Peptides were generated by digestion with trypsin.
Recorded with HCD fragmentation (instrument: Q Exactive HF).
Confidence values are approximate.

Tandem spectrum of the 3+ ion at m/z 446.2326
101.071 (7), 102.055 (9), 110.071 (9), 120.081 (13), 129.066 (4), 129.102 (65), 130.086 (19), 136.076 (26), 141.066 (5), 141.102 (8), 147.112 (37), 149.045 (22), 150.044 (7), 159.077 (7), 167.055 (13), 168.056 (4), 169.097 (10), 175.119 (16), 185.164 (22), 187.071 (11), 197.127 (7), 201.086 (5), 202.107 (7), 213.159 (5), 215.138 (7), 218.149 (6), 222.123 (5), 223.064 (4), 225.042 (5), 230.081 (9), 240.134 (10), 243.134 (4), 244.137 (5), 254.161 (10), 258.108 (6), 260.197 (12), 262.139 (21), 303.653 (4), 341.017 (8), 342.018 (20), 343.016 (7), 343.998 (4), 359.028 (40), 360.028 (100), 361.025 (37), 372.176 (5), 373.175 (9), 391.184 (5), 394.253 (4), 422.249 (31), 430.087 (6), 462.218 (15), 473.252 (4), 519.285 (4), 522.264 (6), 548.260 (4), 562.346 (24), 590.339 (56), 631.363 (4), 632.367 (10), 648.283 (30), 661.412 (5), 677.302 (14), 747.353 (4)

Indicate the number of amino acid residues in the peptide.
Residues: 13.

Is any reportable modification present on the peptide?
Nope.

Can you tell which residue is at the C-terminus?
Lysine, i.e. K.

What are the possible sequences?
PRPAPAVGEAEDK
Match probability: 99%

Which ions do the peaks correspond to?
102.06 (immonium E); 129.10 (y1-H2O); 130.09 (y1-NH3); 147.11 (y1); 240.13 (int(APA)); 254.16 (b2); 258.11 (int(GEA)); 262.14 (y2); 373.18 (y3-H2O); 391.18 (y3); 394.25 (a4); 422.25 (b4); 462.22 (y4); 562.35 (a6); 590.34 (b6); 648.28 (y6); 747.35 (y7)

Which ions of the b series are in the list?
b2, b4 and b6.

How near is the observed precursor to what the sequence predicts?
m/z calculated: 446.2334. Resulting error: -1.7 ppm.

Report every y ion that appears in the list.
y1, y2, y3, y4, y6 and y7.

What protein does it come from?
Y-box-binding protein 3 (YBX3, P16989, Homo sapiens), residues 299 to 311.